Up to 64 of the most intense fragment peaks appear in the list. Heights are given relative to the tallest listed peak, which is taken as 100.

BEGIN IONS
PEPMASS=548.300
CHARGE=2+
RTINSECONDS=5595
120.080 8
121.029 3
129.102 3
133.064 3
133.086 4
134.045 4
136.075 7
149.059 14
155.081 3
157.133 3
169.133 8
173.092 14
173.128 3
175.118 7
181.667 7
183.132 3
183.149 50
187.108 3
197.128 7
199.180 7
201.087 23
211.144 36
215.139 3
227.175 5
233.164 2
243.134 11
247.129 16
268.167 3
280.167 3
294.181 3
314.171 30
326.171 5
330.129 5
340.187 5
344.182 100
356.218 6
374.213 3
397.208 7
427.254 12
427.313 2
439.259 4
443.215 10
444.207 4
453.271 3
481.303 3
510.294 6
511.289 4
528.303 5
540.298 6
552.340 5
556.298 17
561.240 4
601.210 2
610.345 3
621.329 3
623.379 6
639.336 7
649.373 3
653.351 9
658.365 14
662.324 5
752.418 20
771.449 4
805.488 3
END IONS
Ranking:
#1 AEILEPVPLD, probability 99%
Elemental formula: C50H82N10O17; Matched intensity: 68%; Species: Mycobacterium tuberculosis
Peak labels:
mz,ion
134.05,y_1
169.13,int(PV-CO)
173.09,a_2
183.15,int(PL-CO)
197.13,int(PV)
199.18,int(IL-CO)
201.09,b_2
211.14,int(PL)
215.14,int(EI-CO)
227.18,int(IL)
243.13,int(EI)
247.13,y_2
294.18,int(PVP)
314.17,b_3
326.17,y_3-H2O
340.19,int(LEP)
344.18,y_3
356.22,int(EIL)
427.25,b_4
453.27,int(ILEP)
528.30,a_5
540.30,y_5
556.30,b_5
653.35,b_6
752.42,b_7

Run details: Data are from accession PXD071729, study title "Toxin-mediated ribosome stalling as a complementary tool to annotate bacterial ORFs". This sample is of Mycobacterium tuberculosis H37Rv origin. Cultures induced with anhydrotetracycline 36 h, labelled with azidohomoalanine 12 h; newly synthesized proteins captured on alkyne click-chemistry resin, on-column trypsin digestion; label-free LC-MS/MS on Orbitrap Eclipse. Protein digestion was performed with trypsin. The spectra were recorded on Orbitrap Eclipse.